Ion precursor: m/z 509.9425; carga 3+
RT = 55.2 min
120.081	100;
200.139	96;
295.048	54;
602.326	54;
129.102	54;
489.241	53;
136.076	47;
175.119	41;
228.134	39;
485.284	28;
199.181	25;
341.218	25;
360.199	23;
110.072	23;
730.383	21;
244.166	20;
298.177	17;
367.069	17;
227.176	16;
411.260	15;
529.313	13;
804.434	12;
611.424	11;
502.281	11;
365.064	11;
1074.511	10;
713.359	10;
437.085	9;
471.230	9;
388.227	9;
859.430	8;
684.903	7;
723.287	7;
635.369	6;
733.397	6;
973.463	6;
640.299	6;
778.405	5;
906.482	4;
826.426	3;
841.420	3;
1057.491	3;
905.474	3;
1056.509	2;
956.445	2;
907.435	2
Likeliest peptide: NILLTNEQLENAR (confidence 0.99)
Modifications: none
Molecular formula: C64H110N20O23
Theoretical neutral mass: 1526.8053 Da
From protein: Sideroflexin-1 (Sfxn1, Q99JR1)
Protein positions: 36-48
Measured neutral mass: 1526.806 Da
Labelled peaks:
  175.12 y1
  360.20 y3
  489.24 y4
  602.33 y5
  730.38 y6
  859.43 y7
  973.46 y8
  1074.51 y9
  228.13 b2
  341.22 b3
  471.23 y4-H2O
  713.36 y6-NH3
  841.42 y7-H2O
  956.45 y8-NH3
  1056.51 y9-H2O
  1057.49 y9-NH3
  200.14 a2
  199.18 internal IL-CO
  227.18 internal IL

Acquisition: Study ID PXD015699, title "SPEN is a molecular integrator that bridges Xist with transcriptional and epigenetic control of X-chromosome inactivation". The specimen is from Mus musculus. The proteins had been digested by trypsin. The peptide ions were fragmented by HCD; the mass spectrometer was Q Exactive HF-X.